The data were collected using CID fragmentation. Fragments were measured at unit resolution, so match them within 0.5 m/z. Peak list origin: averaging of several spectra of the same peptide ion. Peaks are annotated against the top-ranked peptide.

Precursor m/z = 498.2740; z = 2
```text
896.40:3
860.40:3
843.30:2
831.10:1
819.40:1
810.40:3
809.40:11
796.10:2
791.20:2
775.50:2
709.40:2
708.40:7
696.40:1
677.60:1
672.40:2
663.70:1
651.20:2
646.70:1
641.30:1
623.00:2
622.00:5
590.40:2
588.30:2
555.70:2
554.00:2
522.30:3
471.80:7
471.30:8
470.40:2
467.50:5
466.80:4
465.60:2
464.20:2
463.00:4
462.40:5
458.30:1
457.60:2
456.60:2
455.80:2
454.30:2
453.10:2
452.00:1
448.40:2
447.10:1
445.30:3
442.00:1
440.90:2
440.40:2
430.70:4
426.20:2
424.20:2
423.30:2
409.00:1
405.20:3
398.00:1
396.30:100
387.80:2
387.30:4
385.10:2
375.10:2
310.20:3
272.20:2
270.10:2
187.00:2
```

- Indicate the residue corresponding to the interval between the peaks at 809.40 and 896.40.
  Spacing 87.00 -> serine (S), residue mass 87.03.

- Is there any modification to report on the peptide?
  No, none to report.

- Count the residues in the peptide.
  Number of residues: 9.

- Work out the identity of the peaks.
  m/z 310.20: y2
m/z 522.30: y4
m/z 708.40: y6
m/z 809.40: y7
m/z 896.40: y8
m/z 396.30: y7-H2O 2+
m/z 270.10: b3-H2O
m/z 709.40: y6 iso1
m/z 810.40: y7 iso1

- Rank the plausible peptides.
  1. VSTGEVLYK (prob. 0.99)

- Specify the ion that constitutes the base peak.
  mz=396.30; ion=y7-H2O 2+; description=the last 7 residues (TGEVLYK), charge 2+ after loss of water

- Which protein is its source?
  Oxysterol-binding protein homolog C23B6.01c (SPCC23B6.01c, Q9UUA1), residues 250 to 258.